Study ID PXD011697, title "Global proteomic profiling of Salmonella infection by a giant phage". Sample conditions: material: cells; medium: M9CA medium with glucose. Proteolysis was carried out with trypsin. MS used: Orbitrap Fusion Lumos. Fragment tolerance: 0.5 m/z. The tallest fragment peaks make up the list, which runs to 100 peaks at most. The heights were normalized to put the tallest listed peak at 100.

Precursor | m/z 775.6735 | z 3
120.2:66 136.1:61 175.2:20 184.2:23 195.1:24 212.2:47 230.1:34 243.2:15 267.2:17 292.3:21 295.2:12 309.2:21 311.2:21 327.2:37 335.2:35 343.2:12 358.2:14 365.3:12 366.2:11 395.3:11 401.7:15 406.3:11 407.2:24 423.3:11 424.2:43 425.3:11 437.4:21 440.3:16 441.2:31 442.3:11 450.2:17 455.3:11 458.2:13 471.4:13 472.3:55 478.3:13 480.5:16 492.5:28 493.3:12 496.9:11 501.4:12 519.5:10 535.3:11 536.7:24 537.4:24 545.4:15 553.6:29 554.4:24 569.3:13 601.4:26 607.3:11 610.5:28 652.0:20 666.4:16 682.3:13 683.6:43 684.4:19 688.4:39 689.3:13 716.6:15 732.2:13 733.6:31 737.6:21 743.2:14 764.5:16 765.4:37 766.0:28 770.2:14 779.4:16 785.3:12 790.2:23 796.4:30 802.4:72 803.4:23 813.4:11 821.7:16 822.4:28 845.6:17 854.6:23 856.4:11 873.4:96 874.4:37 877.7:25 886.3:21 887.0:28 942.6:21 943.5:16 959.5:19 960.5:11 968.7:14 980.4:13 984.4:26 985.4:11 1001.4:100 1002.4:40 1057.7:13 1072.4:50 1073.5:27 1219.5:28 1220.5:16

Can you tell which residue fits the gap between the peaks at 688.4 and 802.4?
The step is 114.0; asparagine (N) has residue mass 114.0 and matches it.

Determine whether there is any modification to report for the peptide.
Yes. Modification list: oxidation on M9 and carbamidomethylation on C18.

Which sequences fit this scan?
NPNDIELYM(+15.99)FAQANSEHC(+57.02)R
Probability correct: 0.99

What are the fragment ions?
1001.4,y(8)+
873.4,y(7)+
802.4,y(6)+
120.2,Imm-F
136.1,Imm-Y
472.3,y(3)+
1072.4,y(9)+
212.2,b(2)+
424.2,b(4)-NH3+
1002.4,y(8)+ 13C
688.4,y(5)+
765.4,y(12)++
874.4,y(7)+ 13C
335.2,y(2)+
441.2,b(4)+
796.4,b(7)+
610.5,y(10)++
1219.5,y(10)+
1073.5,y(9)+ 13C
601.4,y(4)+ or y(10)-H2O++
984.4,y(8)-NH3+
195.1,b(2)-NH3+
803.4,y(6)+ 13C
184.2,a(2)+
886.3,y(14)++
437.4,y(7)++
175.2,y(1)+
959.5,b(8)+
1220.5,y(10)+ 13C
779.4,b(7)-NH3+
666.4,b(6)-NH3+
689.3,y(5)+ 13C
1057.7,y(17)++
501.4,y(8)++
785.3,y(6)-NH3+
442.3,b(4)+ 13C
455.3,y(3)-NH3+
960.5,b(8)+ 13C
856.4,y(7)-NH3+
425.3,b(4)-NH3+ 13C
985.4,y(8)-NH3+ 13C

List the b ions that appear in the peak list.
b2, b4, b7 and b8.

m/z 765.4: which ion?
m/z: 765.4 | Ion: y(12)++ | Description: the last 12 residues (YMFAQANSEHCR), charge 2+

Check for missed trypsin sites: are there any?
Missed cleavages: none.